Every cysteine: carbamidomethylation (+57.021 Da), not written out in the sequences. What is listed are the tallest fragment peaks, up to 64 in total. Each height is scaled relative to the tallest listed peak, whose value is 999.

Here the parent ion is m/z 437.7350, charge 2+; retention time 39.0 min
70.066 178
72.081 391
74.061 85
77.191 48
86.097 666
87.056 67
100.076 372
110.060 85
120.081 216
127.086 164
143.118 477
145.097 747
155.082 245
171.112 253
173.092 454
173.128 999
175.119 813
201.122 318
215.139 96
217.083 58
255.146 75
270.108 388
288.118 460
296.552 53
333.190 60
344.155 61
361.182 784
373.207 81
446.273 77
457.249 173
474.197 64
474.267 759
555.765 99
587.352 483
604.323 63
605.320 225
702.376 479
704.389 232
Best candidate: ATDLLGER (0.99)
Error: -0.2 ppm; Intensity explained: 64%; Backbone bonds with an ion: 5 of 7; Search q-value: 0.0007; Precursor neutral mass: 873.455 Da; Order taken from the database: A1-T2, G6-E7
Labelled peaks:
- immonium T, 74.061
- immonium L/I, 86.097
- internal LG-CO, 143.118
- a(2), 145.097
- b(2)-H2O, 155.082
- internal LG, 171.112
- b(2), 173.092
- y(1), 175.119
- internal TD, 217.083
- b(3)-H2O, 270.108
- b(3), 288.118
- y(3)-NH3, 344.155
- y(3), 361.182
- y(4), 474.267
- y(5), 587.352
- y(6), 702.376

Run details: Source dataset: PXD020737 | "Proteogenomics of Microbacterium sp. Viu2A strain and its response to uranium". The sample under study is from Microbacterium sp. Recorded for this sample: strain: Viu2A. Peptides were produced with trypsin as the protease. These spectra were measured on Q Exactive HF.